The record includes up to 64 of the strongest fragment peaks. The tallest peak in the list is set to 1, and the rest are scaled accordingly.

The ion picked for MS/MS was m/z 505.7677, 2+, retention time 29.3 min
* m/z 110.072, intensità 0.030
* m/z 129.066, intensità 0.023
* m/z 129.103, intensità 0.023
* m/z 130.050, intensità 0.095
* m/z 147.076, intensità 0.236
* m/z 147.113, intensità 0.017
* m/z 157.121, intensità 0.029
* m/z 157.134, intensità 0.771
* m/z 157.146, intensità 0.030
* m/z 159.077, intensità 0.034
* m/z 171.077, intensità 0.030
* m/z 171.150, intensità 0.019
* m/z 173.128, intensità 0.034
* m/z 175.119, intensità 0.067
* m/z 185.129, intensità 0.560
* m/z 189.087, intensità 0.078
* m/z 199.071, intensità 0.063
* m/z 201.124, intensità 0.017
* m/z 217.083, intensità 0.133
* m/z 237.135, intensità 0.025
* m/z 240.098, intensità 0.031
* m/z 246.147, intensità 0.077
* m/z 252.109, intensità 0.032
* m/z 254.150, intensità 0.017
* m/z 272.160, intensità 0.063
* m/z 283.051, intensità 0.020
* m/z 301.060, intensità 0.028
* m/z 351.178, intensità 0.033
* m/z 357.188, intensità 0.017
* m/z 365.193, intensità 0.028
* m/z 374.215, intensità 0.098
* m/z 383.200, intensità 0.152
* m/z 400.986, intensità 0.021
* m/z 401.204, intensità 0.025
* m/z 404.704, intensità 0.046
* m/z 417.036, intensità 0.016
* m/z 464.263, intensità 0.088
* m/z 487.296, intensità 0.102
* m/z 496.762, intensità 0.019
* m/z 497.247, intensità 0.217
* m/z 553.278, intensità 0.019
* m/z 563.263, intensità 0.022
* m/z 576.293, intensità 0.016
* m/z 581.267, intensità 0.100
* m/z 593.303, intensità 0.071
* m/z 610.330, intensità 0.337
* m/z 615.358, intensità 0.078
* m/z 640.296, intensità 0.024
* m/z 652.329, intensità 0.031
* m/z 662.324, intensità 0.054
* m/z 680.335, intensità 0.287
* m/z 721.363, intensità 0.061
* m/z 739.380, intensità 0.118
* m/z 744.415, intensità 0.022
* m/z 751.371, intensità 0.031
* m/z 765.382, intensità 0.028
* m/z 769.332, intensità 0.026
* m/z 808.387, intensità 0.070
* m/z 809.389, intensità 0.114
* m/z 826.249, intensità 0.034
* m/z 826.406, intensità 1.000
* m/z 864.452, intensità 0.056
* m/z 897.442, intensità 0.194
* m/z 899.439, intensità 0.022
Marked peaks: [(147.076, "y1 +Q"), (246.147, "y2 +V"), (383.200, "y3 +H"), (497.247, "y4 +N"), (610.330, "y5 +L"), (739.380, "y6 +E"), (826.406, "y7 +S"), (897.442, "y8 +A"), (185.129, "b2 +LA"), (272.160, "b3 +S"), (401.204, "b4 +E"), (765.382, "b7 +LNH"), (864.452, "b8 +V"), (129.066, "y1-H2O"), (130.050, "y1-NH3"), (365.193, "y3-H2O"), (593.303, "y5-NH3"), (721.363, "y6-H2O"), (808.387, "y7-H2O"), (809.389, "y7-NH3"), (404.704, "y7-H2O++"), (254.150, "b3-H2O"), (157.134, "a2"), (496.762, "p-H2O++"), (159.077, "int(AS)"), (189.087, "int(SE-CO)"), (199.071, "int(SE-H2O)"), (217.083, "int(SE)"), (237.135, "int(HV)"), (252.109, "int(NH)"), (351.178, "int(NHV)"), (464.263, "int(LNHV)"), (110.072, "immonium H")]
Top candidate: LASELNHVQ - near certain
Mass error: +1.6 ppm
Share of listed intensity explained: 78%
Order taken from the database: none

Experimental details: The sample was taken from Homo sapiens. Fragment ions were generated by HCD.